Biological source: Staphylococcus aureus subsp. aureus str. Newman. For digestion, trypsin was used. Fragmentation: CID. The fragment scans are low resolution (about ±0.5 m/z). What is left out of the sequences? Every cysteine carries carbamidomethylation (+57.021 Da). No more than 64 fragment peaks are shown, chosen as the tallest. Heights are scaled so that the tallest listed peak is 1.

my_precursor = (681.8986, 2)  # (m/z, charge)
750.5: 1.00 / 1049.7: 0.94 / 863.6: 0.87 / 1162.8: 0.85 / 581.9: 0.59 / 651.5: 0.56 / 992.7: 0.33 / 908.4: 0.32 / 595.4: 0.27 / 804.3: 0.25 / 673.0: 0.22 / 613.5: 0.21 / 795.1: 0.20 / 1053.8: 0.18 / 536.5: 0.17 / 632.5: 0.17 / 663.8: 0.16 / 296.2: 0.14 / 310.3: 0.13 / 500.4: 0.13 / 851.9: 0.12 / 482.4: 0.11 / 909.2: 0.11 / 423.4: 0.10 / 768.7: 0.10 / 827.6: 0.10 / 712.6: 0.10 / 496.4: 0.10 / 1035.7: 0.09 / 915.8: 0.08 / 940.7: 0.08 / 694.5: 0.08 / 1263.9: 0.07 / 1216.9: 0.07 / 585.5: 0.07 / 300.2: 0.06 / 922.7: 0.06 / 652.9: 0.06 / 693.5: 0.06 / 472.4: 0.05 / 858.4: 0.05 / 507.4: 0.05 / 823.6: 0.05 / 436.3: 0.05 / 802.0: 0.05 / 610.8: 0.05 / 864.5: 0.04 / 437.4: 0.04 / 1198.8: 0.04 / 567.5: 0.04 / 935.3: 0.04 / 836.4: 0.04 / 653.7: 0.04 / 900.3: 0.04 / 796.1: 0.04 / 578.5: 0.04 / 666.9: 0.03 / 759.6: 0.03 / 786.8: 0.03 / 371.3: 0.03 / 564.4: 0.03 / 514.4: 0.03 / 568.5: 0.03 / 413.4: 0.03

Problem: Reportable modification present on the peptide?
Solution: No, none to report.

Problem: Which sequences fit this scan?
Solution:
1. VTLGEIVDLLYK	99%

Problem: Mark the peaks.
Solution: b3-H2O = 296.2, y2 = 310.3, b4 = 371.3, y3 = 423.4, a5 = 472.4, b5-H2O = 482.4, b5 = 500.4, y4 = 536.5, y10++ = 581.9, a6 = 585.5, b6-H2O = 595.4, b6 = 613.5, y11++ = 632.5, y5 = 651.5, parent-H2O++ = 673.0, b7-H2O = 694.5, b7 = 712.6, y6 = 750.5, b8 = 827.6, y7 = 863.6, y7 13C = 864.5, b9-H2O = 922.7, b9 = 940.7, y8 = 992.7, b10-H2O = 1035.7, y9 = 1049.7, b10 = 1053.8, y10 = 1162.8, b11-H2O = 1198.8, b11 = 1216.9, y11 = 1263.9

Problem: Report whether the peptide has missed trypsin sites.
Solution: The peptide contains none.

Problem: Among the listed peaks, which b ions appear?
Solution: b4, b5, b6, b7, b8, b9, b10 and b11.

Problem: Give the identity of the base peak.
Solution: m/z 750.5 corresponds to y6, i.e. the last 6 residues (VDLLYK), charge 1+.